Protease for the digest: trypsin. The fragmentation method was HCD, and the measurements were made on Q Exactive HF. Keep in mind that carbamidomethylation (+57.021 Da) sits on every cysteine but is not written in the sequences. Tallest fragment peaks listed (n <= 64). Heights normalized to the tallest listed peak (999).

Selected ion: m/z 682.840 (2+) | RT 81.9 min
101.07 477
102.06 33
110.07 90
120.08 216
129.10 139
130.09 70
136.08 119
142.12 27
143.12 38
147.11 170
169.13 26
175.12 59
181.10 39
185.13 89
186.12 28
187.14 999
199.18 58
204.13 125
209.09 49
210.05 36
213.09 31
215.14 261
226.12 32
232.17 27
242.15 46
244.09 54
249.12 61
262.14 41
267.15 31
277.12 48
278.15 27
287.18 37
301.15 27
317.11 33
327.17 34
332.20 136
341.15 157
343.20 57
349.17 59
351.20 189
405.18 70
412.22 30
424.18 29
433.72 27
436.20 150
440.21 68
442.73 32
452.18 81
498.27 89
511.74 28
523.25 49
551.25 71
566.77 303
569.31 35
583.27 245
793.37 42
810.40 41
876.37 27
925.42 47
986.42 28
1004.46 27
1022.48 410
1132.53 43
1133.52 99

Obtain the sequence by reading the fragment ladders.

Precursor neutral mass is 1363.665 Da (m/z 682.840, charge state 2+).

Series: y; read from: C-terminus; start: water plus a proton (19.018):
y1 147.11: +128.09 = K
y2 262.14: +115.03 = D
y3 349.17: +87.03 = S
y4 436.20: +87.03 = S
y5 583.27: +147.07 = F
y7 810.40: +227.13 = a gap (could be A + R, or L/I + N, or Q + V, in either order)
y8 925.42: +115.02 = D
y9 1022.48: +97.06 = P
Step from the final y ion to the whole peptide (MH+): 342.19 = a gap (could be R + W, in either order)

Reading from the N-terminal end, the b series starts at a proton (1.007):
b2 215.14: +214.13 = a gap (could be L/I + T, in either order)
b3 343.20: +128.06 = Q

Together the steps give [214.13]QPD[227.13]FSSDK, with each open stretch written as its mass.

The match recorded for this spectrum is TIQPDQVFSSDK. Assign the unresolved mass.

The gap of 214.13 is TI, calculated 214.132.
The gap of 227.13 is QV, calculated 227.127.
Peptide mass: 1363.662 Da (calculated).

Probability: 99%
Annotated peaks: a2 (187.14); imm Q (101.07); y9 (1022.48); y10-H2O²⁺ (566.77); b2 (215.14); y5 (583.27); imm F (120.08); y1 (147.11); internal QPD (341.15); y4 (436.20); y1-H2O (129.10); y10-NH3 (1133.52); y1-NH3 (130.09); y3 (349.17); b3 (343.20); internal DQ (244.09); y8 (925.42); internal IQ (242.15); y10-H2O (1132.53); y7-NH3 (793.37); y7 (810.40); y2 (262.14); internal QP (226.12); internal PD (213.09); y9²⁺ (511.74)